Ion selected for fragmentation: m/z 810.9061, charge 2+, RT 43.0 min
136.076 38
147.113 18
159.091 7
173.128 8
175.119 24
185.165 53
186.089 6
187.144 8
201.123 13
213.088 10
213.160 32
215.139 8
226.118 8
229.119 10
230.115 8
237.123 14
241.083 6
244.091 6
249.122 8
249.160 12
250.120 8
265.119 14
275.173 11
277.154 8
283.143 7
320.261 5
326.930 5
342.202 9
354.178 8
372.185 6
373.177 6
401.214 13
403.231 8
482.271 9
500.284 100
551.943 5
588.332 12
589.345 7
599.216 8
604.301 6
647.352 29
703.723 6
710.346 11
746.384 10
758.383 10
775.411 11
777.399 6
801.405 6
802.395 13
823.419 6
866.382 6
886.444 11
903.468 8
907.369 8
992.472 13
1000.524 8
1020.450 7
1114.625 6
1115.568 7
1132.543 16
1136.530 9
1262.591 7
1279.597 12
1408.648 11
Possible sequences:
1. LVEFDNQQFPGAGAK: high, 99%
Elemental formula: C73H109N19O23
Theoretical neutral mass: 1619.7944 Da
Error: +2.0 ppm
Bond coverage: 11 of 14
Precursor neutral mass: 1619.798 Da
Residues the ladder does not order: L1-V2, G11-A12, G13-A14
Annotation: {"y1": 147.113, "a2": 185.165, "int GAG": 186.089, "y2-NH3": 201.123, "b2": 213.160, "int PGA": 226.118, "int VE": 229.119, "y3": 275.173, "int PGAG": 283.143, "b3": 342.202, "int PGAGA": 354.178, "y5": 403.231, "y6": 500.284, "b5": 604.301, "y7": 647.352, "y8-NH3": 758.383, "y8": 775.411, "p-NH3 2+": 802.395, "y9-NH3": 886.444, "y9": 903.468, "y11": 1132.543, "y12-NH3": 1262.591, "y12": 1279.597, "y13": 1408.648}

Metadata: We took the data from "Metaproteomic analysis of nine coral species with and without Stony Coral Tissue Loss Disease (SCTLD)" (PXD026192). The sample: organism: Pseudodiploria clivosa; material: coral nubbin (tissue with skeleton). Digestion of the proteins employed trypsin. Acquisition instrument: Orbitrap Fusion Lumos.